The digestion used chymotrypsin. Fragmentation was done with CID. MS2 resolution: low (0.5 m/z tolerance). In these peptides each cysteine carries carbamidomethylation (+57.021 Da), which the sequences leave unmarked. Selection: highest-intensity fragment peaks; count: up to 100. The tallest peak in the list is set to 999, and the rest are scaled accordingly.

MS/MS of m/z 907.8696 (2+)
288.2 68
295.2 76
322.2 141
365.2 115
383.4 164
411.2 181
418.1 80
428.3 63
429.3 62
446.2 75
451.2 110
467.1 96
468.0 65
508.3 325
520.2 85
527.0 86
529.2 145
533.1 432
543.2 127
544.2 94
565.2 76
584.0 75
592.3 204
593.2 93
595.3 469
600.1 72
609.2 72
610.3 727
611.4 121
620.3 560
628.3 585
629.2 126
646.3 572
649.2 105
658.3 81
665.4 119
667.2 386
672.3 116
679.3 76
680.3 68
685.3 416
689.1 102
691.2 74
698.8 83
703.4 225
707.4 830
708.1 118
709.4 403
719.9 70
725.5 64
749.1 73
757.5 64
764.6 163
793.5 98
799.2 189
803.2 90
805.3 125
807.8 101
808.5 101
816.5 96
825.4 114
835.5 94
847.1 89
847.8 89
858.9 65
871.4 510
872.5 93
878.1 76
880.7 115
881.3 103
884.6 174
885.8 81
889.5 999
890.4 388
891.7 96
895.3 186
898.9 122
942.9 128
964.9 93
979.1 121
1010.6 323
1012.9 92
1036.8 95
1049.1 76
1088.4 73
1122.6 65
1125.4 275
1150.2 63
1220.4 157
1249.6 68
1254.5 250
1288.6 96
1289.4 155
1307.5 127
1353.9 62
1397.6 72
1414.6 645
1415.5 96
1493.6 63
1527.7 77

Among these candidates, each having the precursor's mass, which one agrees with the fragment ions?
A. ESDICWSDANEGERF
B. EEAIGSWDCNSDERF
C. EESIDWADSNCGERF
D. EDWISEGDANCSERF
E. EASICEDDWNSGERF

Chosen: E (EASICEDDWNSGERF).

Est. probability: 99%
Marked peaks: 1414.6 (y(11)) | 595.3 (y(5)) | 709.4 (y(6)) | 508.3 (y(4)) | 1010.6 (y(8)) | 1125.4 (y(9)) | 1254.5 (y(10)) | 895.3 (y(7)) | 764.6 (y(12)(2+)) | 1220.4 (b(10)) | 1289.4 (b(11)-18) | 322.2 (y(2)) | 1307.5 (b(11)) | 543.2 (b(5)-18) | 805.3 (b(7)) | 898.9 (precursor-18(2+)) | 672.3 (b(6)-18) | 825.4 (b(14)(2+)) | 451.2 (y(3)) | 807.8 (y(13)(2+)) | 1415.5 (y(11) iso1) | 1527.7 (y(12)) | 1088.4 (b(9)-18) | 1397.6 (y(11)-17) | 288.2 (b(3)) | 1493.6 (b(13))